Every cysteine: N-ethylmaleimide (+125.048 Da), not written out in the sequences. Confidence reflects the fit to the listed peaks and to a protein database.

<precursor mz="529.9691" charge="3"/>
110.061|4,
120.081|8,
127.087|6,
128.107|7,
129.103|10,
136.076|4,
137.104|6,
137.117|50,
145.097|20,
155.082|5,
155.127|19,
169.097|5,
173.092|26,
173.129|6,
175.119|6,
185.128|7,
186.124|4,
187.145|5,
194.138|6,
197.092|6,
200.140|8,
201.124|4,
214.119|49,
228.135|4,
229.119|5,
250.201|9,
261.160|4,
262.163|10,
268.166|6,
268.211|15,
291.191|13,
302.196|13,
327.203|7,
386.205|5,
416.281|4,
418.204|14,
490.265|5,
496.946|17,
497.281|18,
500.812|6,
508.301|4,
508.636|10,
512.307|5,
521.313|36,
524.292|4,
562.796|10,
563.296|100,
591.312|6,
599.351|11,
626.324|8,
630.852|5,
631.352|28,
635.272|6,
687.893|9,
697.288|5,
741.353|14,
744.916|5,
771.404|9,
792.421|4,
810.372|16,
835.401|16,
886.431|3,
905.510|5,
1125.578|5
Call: VNIK[Label:13C(6)15N(2)]PGK[Label:13C(6)15N(2)]PM[Oxidation]TFASR[Label:13C(6)15N(4)] 99%
Mods: a heavy SILAC label on K4, a heavy SILAC label on K7, oxidation on M9 and a heavy SILAC label on R14
Chemical formula: C51[13C]18H116N12[15N]8O19S
Calculated mass: 1586.8813 Da
Mass error: +2.6 ppm
Intensity explained: 48%
Bond coverage: 8 of 13
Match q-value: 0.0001
Peak labels: y(1)+ at 185.128, y(4)+ at 490.265, y(5)+ at 591.312, y(7)+ at 835.401, y(7)++ at 418.204, y(10)+ at 1125.578, y(10)++ at 563.296, y(11)++ at 631.352, y(12)++ at 687.893, y(13)++ at 744.916, y(13)+++ at 496.946, b(2)+ at 214.119, b(3)+ at 327.203, y(7)-CH4SO+ at 771.404, y(7)-CH4SO++ at 386.205, y(11)-CH4SO++ at 599.351, b(2)-NH3+ at 197.092, a(2)+ at 186.124, precursor-CH4SO+++ at 508.636, precursor-NH3+++ at 524.292, internal-K[Label:13C(6)15N(2)]PG at 291.191, immonium F at 120.081, y(13)+++ isotope at 497.281

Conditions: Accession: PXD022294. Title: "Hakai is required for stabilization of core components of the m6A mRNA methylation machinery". Organism(s): Drosophila melanogaster. Sample details: strain: S2R+; material: cells; silac mix: Hakai knockdown (heavy) vs lacZ control knockdown (light), forward. Proteolysis was carried out with trypsin. The instrument in this experiment was Q Exactive Plus; ions were fragmented by HCD.